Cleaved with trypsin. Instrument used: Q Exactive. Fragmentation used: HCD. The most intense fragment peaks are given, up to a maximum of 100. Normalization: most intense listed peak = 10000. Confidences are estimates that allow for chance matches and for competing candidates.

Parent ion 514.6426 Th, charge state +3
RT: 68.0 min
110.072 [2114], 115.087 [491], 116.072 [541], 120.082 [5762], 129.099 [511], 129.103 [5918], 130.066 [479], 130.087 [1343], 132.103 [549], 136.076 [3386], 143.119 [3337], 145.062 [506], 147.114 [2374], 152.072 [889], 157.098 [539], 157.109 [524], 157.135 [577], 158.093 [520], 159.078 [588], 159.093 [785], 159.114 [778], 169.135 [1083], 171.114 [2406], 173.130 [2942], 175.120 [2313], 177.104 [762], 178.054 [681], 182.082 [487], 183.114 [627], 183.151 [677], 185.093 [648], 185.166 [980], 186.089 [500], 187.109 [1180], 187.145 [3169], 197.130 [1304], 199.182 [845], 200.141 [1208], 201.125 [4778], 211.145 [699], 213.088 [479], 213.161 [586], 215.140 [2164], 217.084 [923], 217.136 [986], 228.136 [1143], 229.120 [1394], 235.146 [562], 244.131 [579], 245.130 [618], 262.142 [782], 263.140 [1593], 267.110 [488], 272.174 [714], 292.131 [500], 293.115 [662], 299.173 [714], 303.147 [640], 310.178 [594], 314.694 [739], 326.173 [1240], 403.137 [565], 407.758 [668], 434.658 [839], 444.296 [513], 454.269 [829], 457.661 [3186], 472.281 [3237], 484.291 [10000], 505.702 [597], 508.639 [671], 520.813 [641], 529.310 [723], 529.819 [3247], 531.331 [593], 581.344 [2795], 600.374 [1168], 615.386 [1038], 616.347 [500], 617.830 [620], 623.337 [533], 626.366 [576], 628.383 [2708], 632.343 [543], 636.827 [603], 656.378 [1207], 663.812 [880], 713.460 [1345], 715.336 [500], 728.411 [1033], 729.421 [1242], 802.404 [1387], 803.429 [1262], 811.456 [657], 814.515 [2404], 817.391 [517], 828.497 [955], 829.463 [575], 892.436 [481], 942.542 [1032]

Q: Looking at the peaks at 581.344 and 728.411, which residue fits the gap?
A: The two peaks differ by 147.067; this matches phenylalanine (F), residue mass 147.068.

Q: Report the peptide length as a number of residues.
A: It has 13 residues.

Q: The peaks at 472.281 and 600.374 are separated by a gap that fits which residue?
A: Between the peaks lies a gap of 128.093, matching lysine (K), for which the residue mass is 128.095.

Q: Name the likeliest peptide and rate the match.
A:
  RVLDPFTIKPLDK (0.99)

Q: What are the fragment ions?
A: 120.08 -> immonium F | 129.10 -> y1-H2O | 130.09 -> y1-NH3 | 147.11 -> y1 | 244.13 -> y2-H2O | 262.14 -> y2 | 326.17 -> internal-LDP | 407.76 -> y7^2+ | 454.27 -> y4-H2O | 472.28 -> y4 | 484.29 -> b4 | 508.64 -> p-H2O^3+ | 520.81 -> y9-H2O^2+ | 529.82 -> y9^2+ | 581.34 -> b5 | 600.37 -> y5 | 713.46 -> y6 | 728.41 -> b6 | 811.46 -> b7-H2O | 814.52 -> y7 | 829.46 -> b7 | 942.54 -> b8

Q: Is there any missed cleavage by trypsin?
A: 1, on the C-terminal side of R1.

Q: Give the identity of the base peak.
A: The identity of the m/z 484.291 peak is b4: the first 4 residues (RVLD), charge 1+.